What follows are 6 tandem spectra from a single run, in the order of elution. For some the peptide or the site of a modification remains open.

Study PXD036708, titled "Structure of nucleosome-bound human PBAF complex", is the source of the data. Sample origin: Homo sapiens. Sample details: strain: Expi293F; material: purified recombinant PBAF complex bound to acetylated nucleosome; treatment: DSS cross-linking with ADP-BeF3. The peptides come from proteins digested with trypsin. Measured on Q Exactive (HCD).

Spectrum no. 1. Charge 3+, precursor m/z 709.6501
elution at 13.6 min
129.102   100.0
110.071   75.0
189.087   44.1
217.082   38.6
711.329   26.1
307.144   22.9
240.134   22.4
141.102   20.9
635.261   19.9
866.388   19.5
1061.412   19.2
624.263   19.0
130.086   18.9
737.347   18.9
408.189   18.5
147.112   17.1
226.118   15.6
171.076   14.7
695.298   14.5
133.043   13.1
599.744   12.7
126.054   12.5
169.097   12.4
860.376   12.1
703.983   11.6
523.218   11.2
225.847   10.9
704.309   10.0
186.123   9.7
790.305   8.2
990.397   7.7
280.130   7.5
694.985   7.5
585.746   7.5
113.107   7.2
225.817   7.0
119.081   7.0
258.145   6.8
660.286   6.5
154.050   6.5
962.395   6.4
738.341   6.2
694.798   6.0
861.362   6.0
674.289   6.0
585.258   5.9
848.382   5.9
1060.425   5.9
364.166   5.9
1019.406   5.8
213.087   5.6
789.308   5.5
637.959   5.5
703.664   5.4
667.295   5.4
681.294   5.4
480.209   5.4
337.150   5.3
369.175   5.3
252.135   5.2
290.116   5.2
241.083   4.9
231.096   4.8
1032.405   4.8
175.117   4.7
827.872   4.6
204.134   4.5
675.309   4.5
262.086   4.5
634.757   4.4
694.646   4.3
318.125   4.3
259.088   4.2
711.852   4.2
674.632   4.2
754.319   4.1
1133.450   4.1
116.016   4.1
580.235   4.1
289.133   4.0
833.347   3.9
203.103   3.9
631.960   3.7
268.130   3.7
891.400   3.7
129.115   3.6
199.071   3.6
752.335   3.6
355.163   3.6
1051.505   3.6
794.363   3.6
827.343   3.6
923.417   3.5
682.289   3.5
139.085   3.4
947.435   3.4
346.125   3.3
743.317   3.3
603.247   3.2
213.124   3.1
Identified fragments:
147.112  y1
307.144  y2
408.189  y3
523.218  y4
624.263  y5
737.347  y6
369.175  y6^2
866.388  y7
1051.505  y8
891.400  y14^2
217.082  b2
346.125  b3
704.309  b6
833.347  b7
962.395  b8
752.335  b12^2
860.376  b14^2
129.102  y1-H2O
130.086  y1-NH3
289.133  y2-H2O
290.116  y2-NH3
848.382  y7-H2O
754.319  y12-NH3^2
947.435  y15-NH3^2
199.071  b2-H2O
585.258  b5-H2O
794.363  b13-NH3^2
189.087  a2
318.125  a3
703.983  prec-NH3^3
133.043  immonium C(cam)
Suggested sequence: SEEKETEENK(cam)ELTDTC(cam)K
Reliability: about even
Competing matches: SEEK(cam)ETEENKELTDTC(cam)K (less likely); SEEKETEE(cam)NKELTDTC(cam)K (less likely)
Neutral mass: 2125.928 Da

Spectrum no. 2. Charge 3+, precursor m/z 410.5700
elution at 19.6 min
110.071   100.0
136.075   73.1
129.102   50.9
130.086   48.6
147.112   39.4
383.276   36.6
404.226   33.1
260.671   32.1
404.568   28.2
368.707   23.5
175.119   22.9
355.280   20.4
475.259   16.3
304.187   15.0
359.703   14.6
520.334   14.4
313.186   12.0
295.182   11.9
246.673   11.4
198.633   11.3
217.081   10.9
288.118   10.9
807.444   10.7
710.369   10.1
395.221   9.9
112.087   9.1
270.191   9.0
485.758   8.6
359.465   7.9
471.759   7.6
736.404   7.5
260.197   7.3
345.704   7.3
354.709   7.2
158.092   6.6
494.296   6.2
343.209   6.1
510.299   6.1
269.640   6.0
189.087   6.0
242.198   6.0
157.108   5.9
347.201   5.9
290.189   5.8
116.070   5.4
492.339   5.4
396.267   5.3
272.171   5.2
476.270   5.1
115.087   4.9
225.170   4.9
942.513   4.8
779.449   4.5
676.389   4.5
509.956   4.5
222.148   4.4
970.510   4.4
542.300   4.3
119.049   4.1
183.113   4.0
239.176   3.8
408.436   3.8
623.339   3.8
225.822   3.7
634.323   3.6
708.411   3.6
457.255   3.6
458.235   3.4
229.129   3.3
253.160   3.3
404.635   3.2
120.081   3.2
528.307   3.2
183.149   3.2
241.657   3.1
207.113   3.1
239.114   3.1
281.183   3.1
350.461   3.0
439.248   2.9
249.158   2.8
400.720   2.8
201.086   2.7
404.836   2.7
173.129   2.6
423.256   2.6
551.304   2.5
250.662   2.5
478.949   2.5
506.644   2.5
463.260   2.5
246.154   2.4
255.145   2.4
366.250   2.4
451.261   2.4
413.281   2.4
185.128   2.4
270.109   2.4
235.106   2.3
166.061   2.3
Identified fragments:
147.112  y1
260.197  y2
423.256  y3
494.296  y4
623.339  y5
710.369  y6
270.191  b2
383.276  b3
520.334  b4
260.671  b4^2
304.187  b5^2
736.404  b6
368.707  b6^2
807.444  b7
404.226  b7^2
970.510  b8
485.758  b8^2
542.300  b9^2
129.102  y1-H2O
130.086  y1-NH3
471.759  y8-H2O^2
366.250  b3-NH3
295.182  b5-H2O^2
359.703  b6-H2O^2
395.221  b7-H2O^2
242.198  a2
355.280  a3
492.339  a4
708.411  a6
779.449  a7
942.513  a8
404.568  prec-H2O^3
189.087  SE-CO internal
201.086  EA internal
207.113  AY-CO internal
217.081  SE internal
235.106  AY internal
270.109  SEA-H2O internal
288.118  SEA internal
110.071  immonium H
112.087  immonium R-NH3
136.075  immonium Y
Suggested sequence: RLLHSEAYLK
Reliability: almost certain
Share of listed intensity explained: 71%
Bonds covered: 8 of 9
Neutral mass: 1228.688 Da
Peptide ends: one end was not made by the enzyme

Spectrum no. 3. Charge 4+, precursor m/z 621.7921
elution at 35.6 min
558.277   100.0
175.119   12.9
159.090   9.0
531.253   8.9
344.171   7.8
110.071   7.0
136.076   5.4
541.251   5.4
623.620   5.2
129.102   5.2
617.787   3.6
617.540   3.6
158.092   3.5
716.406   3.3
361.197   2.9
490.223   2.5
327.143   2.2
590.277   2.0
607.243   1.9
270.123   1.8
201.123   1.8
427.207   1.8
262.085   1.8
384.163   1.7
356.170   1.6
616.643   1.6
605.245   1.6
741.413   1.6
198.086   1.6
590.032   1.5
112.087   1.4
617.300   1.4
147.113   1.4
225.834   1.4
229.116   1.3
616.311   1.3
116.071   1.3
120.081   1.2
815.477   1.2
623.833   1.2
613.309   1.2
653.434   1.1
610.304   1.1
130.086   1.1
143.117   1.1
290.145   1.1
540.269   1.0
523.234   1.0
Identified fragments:
175.119  y1
716.406  y7
815.477  y8
158.092  y1-NH3
617.300  prec-H2O^4
617.540  prec-NH3^4
110.071  immonium H
112.087  immonium R-NH3
617.787  prec-NH3^4 13C
Suggested sequence: GATNTSNGD(-h2o)TKENEMHVGSLLNGR
Reliability: less likely
Competing matches: GATNT(-h2o)SNGDTKENEMHVGSLLNGR (less likely); GAT(-h2o)NTSNGDTKENEMHVGSLLNGR (less likely); GATNTSNGDT(-h2o)KENEMHVGSLLNGR (less likely)
Neutral mass: 2483.139 Da

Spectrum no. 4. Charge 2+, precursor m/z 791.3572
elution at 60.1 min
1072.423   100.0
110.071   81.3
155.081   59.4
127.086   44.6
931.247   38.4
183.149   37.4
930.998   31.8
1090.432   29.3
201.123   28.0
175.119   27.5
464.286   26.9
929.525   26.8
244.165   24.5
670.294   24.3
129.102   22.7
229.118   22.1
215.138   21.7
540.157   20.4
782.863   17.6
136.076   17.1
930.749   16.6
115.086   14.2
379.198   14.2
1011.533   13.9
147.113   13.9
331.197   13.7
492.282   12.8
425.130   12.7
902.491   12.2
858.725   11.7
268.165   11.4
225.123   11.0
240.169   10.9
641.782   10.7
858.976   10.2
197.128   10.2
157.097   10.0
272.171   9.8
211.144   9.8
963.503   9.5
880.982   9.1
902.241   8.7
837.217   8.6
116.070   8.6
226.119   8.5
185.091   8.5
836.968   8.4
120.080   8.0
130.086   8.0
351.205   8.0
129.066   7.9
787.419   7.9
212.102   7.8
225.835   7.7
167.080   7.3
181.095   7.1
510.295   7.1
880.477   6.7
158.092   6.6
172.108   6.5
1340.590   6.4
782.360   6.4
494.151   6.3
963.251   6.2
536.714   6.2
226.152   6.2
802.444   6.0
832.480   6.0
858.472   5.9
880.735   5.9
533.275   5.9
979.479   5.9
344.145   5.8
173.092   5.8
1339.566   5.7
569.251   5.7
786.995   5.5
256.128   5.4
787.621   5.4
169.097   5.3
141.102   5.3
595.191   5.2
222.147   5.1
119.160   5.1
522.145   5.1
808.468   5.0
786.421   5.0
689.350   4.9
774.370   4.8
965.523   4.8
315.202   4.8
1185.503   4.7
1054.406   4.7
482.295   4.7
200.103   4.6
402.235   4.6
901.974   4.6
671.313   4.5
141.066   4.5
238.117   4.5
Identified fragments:
147.113  y1
244.165  y2
331.197  y3
402.235  y4
533.275  y5
1072.423  y10
536.714  y10^2
1185.503  y11
641.782  y12^2
1339.566  y13
670.294  y13^2
510.295  b5
129.102  y1-H2O
130.086  y1-NH3
226.152  y2-H2O
1054.406  y10-H2O
225.123  b2-H2O
379.198  b4-H2O
492.282  b5-H2O
215.138  a2
482.295  a5
782.360  prec-H2O^2
238.117  ASP-H2O internal
256.128  ASP internal
268.165  LGP internal
425.130  PD(-h2o)DD internal
540.157  PD(-h2o)DDD internal
Suggested sequence: ELGPLPD(-h2o)DDDMASPK
Reliability: less likely
Competing matches: ELGPLPDD(-h2o)DDMASPK (less likely); ELGPLPDDD(-h2o)DMASPK (less likely); ELGPLPDDDD(-h2o)MASPK (less likely)
Neutral mass: 1580.700 Da

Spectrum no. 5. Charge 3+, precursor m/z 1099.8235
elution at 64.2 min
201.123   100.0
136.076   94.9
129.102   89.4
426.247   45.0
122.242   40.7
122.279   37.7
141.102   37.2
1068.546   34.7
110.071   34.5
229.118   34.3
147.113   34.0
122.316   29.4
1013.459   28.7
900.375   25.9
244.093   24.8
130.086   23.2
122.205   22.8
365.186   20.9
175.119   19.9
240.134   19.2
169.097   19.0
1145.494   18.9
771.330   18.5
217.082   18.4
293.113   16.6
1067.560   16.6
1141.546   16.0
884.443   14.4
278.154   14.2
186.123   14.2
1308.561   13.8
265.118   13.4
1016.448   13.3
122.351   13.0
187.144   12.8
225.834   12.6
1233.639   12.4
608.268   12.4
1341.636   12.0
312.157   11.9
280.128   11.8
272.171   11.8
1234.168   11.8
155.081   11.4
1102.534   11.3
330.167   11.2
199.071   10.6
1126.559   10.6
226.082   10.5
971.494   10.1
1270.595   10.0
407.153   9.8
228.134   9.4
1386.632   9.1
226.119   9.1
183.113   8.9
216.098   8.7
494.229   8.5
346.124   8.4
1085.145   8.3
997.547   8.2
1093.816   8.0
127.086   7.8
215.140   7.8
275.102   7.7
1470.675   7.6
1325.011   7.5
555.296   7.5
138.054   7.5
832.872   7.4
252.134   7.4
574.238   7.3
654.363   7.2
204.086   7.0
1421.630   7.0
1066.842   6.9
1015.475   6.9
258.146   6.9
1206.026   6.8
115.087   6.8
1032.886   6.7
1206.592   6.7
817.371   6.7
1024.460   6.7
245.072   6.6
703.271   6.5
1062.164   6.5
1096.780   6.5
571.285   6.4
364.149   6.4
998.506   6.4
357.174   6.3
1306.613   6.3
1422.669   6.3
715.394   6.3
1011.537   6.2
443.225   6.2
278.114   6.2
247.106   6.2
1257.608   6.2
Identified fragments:
147.113  y1
278.154  y2
365.186  y3
494.229  y4
608.268  y5
771.330  y6
900.375  y7
1013.459  y8
1141.546  y9
571.285  y9^2
1270.595  y10
1341.636  y11
1470.675  y12
817.371  y13^2
229.118  b2
330.167  b3
574.238  b5
703.271  b6
1016.448  b8
1145.494  b9
1308.561  b10
1421.630  b11
832.872  b13^2
129.102  y1-H2O
130.086  y1-NH3
312.157  b3-H2O
201.123  a2
1093.816  prec-H2O^3
346.124  TDE internal
357.174  LNE internal
364.149  YEA internal
407.153  NEY internal
443.225  EK(cam)Q internal
136.076  immonium Y
Suggested sequence: DLTDEEK(cam)QEYLNEYEAEKIEYNESMK
Reliability: more likely than not
Neutral mass: 3296.449 Da

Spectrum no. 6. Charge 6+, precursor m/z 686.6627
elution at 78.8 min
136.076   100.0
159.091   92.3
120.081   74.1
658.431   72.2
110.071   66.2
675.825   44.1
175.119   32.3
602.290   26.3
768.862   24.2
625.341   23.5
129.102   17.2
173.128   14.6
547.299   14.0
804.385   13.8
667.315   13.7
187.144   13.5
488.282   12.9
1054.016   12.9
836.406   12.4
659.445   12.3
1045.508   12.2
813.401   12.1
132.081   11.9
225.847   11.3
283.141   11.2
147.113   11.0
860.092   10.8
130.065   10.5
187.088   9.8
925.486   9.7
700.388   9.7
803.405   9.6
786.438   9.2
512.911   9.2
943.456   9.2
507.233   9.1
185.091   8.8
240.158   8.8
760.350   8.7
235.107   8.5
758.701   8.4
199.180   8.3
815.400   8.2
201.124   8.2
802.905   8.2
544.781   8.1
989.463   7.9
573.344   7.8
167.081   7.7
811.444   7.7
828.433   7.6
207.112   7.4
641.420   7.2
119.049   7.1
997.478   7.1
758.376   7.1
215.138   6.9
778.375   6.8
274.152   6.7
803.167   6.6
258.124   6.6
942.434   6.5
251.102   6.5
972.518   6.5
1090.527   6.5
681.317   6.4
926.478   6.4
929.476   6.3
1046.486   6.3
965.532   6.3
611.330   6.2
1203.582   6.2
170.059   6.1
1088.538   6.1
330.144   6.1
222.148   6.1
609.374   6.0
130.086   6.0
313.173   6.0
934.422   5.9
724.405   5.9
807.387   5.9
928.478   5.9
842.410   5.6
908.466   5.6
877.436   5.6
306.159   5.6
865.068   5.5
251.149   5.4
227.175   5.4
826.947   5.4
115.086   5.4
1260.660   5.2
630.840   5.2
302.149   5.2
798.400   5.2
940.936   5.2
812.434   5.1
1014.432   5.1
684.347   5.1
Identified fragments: none made
Suggested sequence: no confident match
Neutral mass: 4113.933 Da